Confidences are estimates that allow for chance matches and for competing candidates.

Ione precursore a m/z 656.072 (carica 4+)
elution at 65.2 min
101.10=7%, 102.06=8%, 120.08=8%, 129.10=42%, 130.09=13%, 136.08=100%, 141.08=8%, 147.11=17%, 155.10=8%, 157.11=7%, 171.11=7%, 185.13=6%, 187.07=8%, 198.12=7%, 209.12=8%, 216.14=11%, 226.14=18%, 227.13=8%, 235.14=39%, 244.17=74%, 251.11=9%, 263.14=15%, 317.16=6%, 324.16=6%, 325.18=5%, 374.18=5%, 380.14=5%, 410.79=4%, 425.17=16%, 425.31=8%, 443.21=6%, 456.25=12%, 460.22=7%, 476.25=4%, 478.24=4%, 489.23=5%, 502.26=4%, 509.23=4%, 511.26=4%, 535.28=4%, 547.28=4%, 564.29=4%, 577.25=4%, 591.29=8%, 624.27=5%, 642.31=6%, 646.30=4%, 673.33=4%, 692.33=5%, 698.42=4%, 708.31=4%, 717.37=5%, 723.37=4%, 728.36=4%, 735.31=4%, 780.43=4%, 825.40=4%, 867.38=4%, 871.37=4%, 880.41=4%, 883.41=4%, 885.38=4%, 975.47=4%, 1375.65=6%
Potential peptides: {"YVLSKFDYTDKDYELVGEPDPK": 0.60}
Observed mass: 2620.259 Da
Interpreted peaks:
136.08,immonium Y
244.17,y2
235.14,a2
147.11,y1
263.14,b2
456.25,y4
102.06,immonium E
120.08,immonium F
642.31,y6
380.14,int(DYT)
723.37,y7-H2O

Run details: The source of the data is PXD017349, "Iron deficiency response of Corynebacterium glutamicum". Organism of origin: Corynebacterium glutamicum ATCC 13032. The sample: strain: ATCC 13032; genotype: wild type; material: cells; medium: glucose minimal medium; time: late exponential phase; treatment: regular iron; dose: 36 µM iron. The digest was prepared with trypsin. The instrument was TripleTOF 6600.